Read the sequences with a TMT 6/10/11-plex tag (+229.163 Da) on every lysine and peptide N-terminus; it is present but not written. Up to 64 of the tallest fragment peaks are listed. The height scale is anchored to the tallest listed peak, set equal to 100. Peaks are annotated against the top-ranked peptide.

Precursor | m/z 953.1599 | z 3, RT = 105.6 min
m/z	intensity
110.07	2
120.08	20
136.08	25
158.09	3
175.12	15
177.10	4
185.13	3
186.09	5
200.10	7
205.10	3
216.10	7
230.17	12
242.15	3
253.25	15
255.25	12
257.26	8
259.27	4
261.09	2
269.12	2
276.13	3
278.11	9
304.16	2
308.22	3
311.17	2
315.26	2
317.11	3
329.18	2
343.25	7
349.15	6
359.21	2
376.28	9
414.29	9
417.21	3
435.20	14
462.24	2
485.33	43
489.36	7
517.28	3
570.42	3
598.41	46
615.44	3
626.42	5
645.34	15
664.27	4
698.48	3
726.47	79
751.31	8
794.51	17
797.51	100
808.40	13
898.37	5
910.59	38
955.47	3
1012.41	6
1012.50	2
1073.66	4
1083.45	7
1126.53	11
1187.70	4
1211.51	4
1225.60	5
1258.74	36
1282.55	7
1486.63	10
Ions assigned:
b6	797.51
b5	726.47
b4	598.41
b3	485.33
b7	910.59
b10	1258.74
immonium Y	136.08
immonium F	120.08
y1	175.12
y3	435.20
intact tag	230.17
y13	1486.63
internal YN	278.11
b2	414.29
y6	751.31
y11	1282.55
y9	1083.45
b1	343.25
internal QA	200.10
y8	1012.41
internal YNA	349.15
internal NA	186.09
y7	898.37
y10	1211.51
internal GF-CO	177.10
b9	1187.70
y5	664.27
b8	1073.66
internal SND	317.11
a5	698.48
internal IQ	242.15
internal GFA	276.13
y1-NH3	158.09
a4	570.42
internal AI	185.13
internal GF	205.10
y2	304.16
a1	315.26
internal ALYN	462.24
internal ME	261.09
Top candidate: LAAIQALYNALGFAQANFSNDMER
Estimated confidence: firm
Intensity explained: 79% | Protein: Importin subunit beta-1 (KIW84_070679, A0A9D4ZUS0) | Protein positions: 194-217 | Organism: Pisum sativum | Order taken from the database: G12-F13, N20-D21
Likely co-fragmented peptide: EASQYFGNVLSQFVTNLASATDITNLPAHLK (4+, m/z 952.77): y1 376.28, y2 489.36, b3 517.28, y3 626.42, b4 645.34, y5 794.51, b5 808.40, b6 955.47, b7 1012.50, b8 1126.53, b9 1225.60

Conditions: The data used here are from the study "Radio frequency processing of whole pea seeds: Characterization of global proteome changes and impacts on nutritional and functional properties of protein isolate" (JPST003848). In terms of species, the sample is from Lathyrus oleraceus subsp. oleraceus. Conditions of this sample: material: seed protein isolate. The protease used was trypsin. Which instrument? Q Exactive.